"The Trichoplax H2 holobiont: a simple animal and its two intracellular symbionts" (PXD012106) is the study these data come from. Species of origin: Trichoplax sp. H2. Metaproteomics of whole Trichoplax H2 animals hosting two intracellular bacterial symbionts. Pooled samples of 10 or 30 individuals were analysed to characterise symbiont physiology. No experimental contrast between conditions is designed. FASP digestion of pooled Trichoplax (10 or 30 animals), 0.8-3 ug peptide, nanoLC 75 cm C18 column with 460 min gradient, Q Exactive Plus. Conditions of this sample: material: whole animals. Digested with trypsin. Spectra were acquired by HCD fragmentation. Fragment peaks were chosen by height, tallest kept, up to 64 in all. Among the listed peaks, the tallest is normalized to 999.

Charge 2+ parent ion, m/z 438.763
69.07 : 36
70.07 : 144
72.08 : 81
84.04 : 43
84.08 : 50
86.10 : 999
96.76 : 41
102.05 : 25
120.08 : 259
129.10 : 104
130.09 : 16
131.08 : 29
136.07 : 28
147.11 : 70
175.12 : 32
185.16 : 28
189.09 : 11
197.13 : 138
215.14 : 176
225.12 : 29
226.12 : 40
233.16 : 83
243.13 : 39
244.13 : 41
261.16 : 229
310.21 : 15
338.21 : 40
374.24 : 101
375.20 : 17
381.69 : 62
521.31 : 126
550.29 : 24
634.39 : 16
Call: ELIFINK
Posterior probability: 0.99
Other contenders: none
PTMs: none
Calculated monoisotopic mass: 875.5117 Da
Intensity explained: 75%
Source protein: JmjC domain-containing protein (TRIADDRAFT_63974, B3RX21)
Residues: 182-188
Observed mass: 875.511 Da
Annotation: {"y1+": 147.11, "y2+": 261.16, "y3+": 374.24, "y4+": 521.31, "y5+": 634.39, "b2+": 243.13, "y1-H2O+": 129.10, "y1-NH3+": 130.09, "y2-NH3+": 244.13, "b2-H2O+": 225.12, "b3-H2O+": 338.21, "a1+": 102.05, "a2+": 215.14, "internal-FIN": 375.20, "Imm-E-H2O": 84.04, "Imm-K-NH3": 84.08, "Imm-L/I": 86.10, "Imm-F": 120.08}